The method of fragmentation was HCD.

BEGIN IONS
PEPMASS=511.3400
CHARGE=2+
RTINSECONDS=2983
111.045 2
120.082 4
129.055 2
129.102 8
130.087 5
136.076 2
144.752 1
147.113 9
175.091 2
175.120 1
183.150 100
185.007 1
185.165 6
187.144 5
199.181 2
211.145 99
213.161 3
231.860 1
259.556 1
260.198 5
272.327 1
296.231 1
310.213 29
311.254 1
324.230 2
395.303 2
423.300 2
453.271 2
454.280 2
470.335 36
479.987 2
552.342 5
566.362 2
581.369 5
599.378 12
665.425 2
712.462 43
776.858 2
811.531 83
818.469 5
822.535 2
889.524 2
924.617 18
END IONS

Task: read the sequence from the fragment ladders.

With a charge of 2+, the precursor at m/z 511.3400 amounts to 1020.665 Da as a neutral molecule.

Start at 19.018 (water plus a proton) and follow the y series from the C-terminus:
y1 147.113: +128.095 = K
y2 260.198: +113.085 = L/I
y4 470.335: +210.137 = perhaps L/I + P (order unknown)
y5 599.378: +129.043 = E
y6 712.462: +113.084 = L/I
y7 811.531: +99.069 = V
y8 924.617: +113.086 = L/I
From the end of the y ladder to the whole peptide (MH+): 97.06 = P

Starting from a proton (1.007), the b series reads from the N-terminus:
b2 211.145: +210.138 = perhaps L/I + P (order unknown)
b3 310.213: +99.068 = V
b4 423.300: +113.087 = L/I
b5 552.342: +129.042 = E

These singly charged ions give only part of the sequence: PLVLE<gap 210.137>LK. I and L are not distinguished.

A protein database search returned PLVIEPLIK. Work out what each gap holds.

The gap of 210.137 is PL, calculated 210.137.
Whole peptide: calculated 1020.658 Da, measured 1020.665.

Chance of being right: 0.99
Explained peaks: 129.102 [y1-H2O], 130.087 [y1-NH3], 147.113 [y1], 183.150 [a2], 185.165 [int LV-CO], 211.145 [b2], 213.161 [int LV], 260.198 [y2], 310.213 [b3], 324.230 [int PLI], 395.303 [a4], 423.300 [b4], 453.271 [int IEPL], 470.335 [y4], 552.342 [b5], 581.369 [y5-H2O], 599.378 [y5], 712.462 [y6], 811.531 [y7], 924.617 [y8]